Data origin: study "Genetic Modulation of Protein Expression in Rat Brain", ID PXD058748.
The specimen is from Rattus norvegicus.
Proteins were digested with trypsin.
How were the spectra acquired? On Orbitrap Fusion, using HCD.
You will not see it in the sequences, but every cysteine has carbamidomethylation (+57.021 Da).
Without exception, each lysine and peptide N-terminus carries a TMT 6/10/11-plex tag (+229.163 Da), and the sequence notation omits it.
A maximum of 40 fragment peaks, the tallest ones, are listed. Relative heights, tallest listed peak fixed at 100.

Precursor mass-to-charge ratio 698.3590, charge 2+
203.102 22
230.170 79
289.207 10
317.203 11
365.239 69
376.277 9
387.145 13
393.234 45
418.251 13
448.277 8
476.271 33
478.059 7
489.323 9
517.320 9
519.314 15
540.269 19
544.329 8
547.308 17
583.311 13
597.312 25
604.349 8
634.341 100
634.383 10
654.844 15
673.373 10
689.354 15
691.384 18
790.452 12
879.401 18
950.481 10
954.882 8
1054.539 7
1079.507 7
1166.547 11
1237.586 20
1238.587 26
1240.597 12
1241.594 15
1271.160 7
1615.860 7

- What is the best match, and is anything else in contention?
  STVSSVCSRPS
How sure: 0.99

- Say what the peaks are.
  203.10 (y2), 230.17 (whole tag), 289.21 (a1), 317.20 (b1), 418.25 (b2), 489.32 (a3), 517.32 (b3), 540.27 (y10^2), 597.31 (b9^2), 604.35 (b4), 673.37 (b5-H2O), 689.35 (p-H2O^2), 691.38 (b5), 790.45 (b6), 879.40 (y8), 950.48 (b7), 1079.51 (y10)

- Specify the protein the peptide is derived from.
  Alpha/beta-tubulin-N-acetyltransferase 9 (Nat9, F7FH79), residues 272 to 282.

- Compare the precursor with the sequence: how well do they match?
  The error is +0.6 ppm relative to the theoretical m/z of 698.3586.